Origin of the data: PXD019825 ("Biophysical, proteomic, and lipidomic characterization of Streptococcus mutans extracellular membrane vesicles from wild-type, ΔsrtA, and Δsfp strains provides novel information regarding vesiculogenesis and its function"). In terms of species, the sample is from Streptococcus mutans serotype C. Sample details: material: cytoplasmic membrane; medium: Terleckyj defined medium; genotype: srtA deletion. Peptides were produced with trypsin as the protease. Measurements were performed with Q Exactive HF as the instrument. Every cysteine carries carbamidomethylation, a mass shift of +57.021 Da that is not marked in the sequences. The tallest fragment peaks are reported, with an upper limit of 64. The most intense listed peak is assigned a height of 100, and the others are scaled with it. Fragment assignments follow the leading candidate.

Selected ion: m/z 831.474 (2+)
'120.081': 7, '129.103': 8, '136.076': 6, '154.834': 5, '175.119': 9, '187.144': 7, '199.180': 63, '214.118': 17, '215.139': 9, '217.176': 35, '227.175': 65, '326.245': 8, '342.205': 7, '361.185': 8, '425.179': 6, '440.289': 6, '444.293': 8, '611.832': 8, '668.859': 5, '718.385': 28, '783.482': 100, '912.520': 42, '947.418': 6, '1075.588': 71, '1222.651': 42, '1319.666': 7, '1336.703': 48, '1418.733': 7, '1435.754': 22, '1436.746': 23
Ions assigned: 783.48 y7 | 1075.59 y9 | 227.18 b2 | 199.18 a2 | 1336.70 y11 | 1222.65 y10 | 912.52 y8 | 718.39 y12++ | 1436.75 y12 isotope | 1435.75 y12 | 214.12 internal-VN | 175.12 y1 | 611.83 y10++ | 444.29 y4 | 361.19 internal-VNF | 326.25 b3 | 120.08 F immonium | 1319.67 y11-NH3 | 1418.73 y12-NH3 | 136.08 Y immonium | 440.29 b4 | 425.18 internal-NFY | 668.86 y11++
Ranking:
* LIVNFYEPNKGIVR (99%)
Elemental formula: C78H124N20O20
Cleavages seen: 8 of 13
Species: Streptococcus mutans
Residues whose order the peaks leave open: P8-K10, G11-V13